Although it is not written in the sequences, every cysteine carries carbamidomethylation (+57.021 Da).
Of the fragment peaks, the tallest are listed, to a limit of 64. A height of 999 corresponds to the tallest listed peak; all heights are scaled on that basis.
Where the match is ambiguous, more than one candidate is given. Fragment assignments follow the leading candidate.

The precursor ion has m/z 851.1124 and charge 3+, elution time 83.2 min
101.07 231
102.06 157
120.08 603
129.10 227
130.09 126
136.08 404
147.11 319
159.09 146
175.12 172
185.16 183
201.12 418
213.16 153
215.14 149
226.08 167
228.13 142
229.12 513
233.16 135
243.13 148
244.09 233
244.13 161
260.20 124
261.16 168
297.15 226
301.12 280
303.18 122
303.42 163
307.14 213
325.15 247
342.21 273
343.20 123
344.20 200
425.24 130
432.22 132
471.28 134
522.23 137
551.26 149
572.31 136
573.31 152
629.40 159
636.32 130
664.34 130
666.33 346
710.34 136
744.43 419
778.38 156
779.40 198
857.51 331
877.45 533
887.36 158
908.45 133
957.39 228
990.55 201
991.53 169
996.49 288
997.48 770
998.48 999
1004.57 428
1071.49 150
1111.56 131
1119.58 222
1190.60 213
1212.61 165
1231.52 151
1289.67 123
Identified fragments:
101.07  imm(Q)
102.06  imm(E)
120.08  imm(F)
129.10  y1-H2O
130.09  y1-NH3
147.11  y1
260.20  y2
301.12  int(EGN)
342.21  int(VLE)
551.26  b5
629.40  y6
664.34  b6
710.34  b13++
744.43  y7
778.38  b7
857.51  y8
877.45  b8
990.55  b9
997.48  b18++
1004.57  y9
1119.58  b10
Top candidate: LGEHNINVLEGNEQFIDAANIIK (99%)
Formula: C112H179N31O37
Matched intensity: 40%
Cleavages seen: 14 of 22

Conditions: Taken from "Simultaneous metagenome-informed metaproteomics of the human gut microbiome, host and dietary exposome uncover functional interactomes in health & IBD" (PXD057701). The study covers Homo sapiens and Mus musculus. enzyme=trypsin. Fragmentation used: HCD.